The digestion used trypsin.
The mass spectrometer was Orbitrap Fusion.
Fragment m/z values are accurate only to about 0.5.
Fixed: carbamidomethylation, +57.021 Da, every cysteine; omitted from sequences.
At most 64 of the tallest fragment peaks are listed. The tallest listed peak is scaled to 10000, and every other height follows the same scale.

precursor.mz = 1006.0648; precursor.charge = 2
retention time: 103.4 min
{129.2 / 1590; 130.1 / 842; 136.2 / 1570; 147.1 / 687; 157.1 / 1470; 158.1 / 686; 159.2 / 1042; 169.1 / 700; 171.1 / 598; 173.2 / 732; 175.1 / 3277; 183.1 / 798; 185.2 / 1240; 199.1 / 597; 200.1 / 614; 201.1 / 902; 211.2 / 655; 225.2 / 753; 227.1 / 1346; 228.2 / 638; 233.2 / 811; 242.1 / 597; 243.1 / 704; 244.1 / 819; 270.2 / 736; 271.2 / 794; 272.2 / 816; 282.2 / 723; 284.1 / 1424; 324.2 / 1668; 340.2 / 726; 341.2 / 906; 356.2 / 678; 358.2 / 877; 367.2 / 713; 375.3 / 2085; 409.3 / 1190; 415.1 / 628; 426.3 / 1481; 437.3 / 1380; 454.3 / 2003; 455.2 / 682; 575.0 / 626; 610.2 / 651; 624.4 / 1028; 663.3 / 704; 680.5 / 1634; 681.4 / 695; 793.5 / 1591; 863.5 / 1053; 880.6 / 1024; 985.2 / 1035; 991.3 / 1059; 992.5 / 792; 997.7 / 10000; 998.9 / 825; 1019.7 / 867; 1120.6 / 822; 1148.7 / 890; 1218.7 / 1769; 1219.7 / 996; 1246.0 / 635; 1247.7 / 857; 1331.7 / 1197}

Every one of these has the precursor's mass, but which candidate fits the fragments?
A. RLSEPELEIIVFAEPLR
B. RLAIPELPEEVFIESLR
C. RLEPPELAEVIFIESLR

The peptide is RLAIPELPEEVFIESLR (B). Ion types: b and y; matched: 2 for A, 17 for B and 5 for C.

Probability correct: 99%
Peak identities:
| m/z | ion |
|---|---|
| 175.1 | y1+ |
| 375.3 | y3+ |
| 863.5 | y7+ |
| 1218.7 | y10+ |
| 1331.7 | y11+ |
| 341.2 | b3+ |
| 454.3 | b4+ |
| 680.5 | b6+ |
| 793.5 | b7+ |
| 1019.7 | b9+ |
| 1148.7 | b10+ |
| 575.0 | b10++ |
| 1247.7 | b11+ |
| 624.4 | b11++ |
| 157.1 | y1-H2O+ |
| 271.2 | y2-NH3+ |
| 358.2 | y3-NH3+ |
| 324.2 | b3-NH3+ |
| 437.3 | b4-NH3+ |
| 663.3 | b6-NH3+ |
| 129.2 | a1+ |
| 242.1 | a2+ |
| 426.3 | a4+ |
| 1120.6 | a10+ |
| 455.2 | b4+ iso1 |
| 681.4 | b6+ iso1 |
| 1219.7 | y10+ iso1 |